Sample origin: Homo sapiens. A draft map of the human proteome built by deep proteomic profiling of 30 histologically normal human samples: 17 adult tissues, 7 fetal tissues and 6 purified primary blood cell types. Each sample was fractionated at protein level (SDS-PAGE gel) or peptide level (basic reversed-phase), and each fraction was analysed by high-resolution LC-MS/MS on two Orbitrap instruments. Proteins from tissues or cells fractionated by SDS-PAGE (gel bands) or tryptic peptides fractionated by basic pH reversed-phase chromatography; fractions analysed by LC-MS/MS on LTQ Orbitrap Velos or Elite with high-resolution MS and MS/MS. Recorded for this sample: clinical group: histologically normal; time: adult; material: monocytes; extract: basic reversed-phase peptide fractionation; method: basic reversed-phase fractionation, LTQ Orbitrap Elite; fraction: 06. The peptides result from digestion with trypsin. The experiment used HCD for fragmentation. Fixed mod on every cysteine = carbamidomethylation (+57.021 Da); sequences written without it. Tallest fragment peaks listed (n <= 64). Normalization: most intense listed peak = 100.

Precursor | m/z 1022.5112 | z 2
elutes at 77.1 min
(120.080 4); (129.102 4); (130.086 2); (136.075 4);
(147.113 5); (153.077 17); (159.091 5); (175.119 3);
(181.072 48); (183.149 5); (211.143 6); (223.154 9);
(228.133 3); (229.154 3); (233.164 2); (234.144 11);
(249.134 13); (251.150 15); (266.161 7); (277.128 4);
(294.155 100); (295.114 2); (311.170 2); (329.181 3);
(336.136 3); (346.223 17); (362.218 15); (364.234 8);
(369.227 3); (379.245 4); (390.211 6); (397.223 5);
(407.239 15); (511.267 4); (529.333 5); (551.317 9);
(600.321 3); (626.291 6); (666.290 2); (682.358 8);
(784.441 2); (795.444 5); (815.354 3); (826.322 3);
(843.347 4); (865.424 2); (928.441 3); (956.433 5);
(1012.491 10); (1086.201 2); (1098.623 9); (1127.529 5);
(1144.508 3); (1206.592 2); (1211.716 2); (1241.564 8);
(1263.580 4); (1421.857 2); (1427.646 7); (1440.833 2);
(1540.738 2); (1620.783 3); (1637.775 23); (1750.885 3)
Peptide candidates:
1. [Carbamyl]-HLLPLWNDGCIMGFISK [99%]
Modified residues: carbamylation on the N-terminus
Precursor error: +0.4 ppm
Cleavages seen: 13 of 16
Protein match: Signal transducer and activator of transcription 1-alpha/beta (STAT1, P42224)
Position in protein: 568-584
Protein's organism: Homo sapiens
Observed mass: 2043.008 Da
Stretches of unproven order: G9-C10, G13-I15
Interpreted peaks: 147.113: y1+ +K, 234.144: y2+ +S, 551.317: y5+ +GFI, 682.358: y6+ +M, 795.444: y7+ +I, 1012.491: y9+ +GC, 1127.529: y10+ +D, 1241.564: y11+ +N, 1427.646: y12+ +W, 1540.738: y13+ +L, 1637.775: y14+ +P, 181.072: b1+ +[Carbamyl]-H, 294.155: b2+ +L, 407.239: b3+ +L, 129.102: y1-H2O+, 130.086: y1-NH3+, 153.077: a1+, 266.161: a2+, 379.245: a3+, 183.149: int. LP-CO, 211.143: int. LP, 336.136: int. MGF, 397.223: int. PLW, 511.267: int. PLWN, 626.291: int. PLWND, 120.080: imm(F), 159.091: imm(W)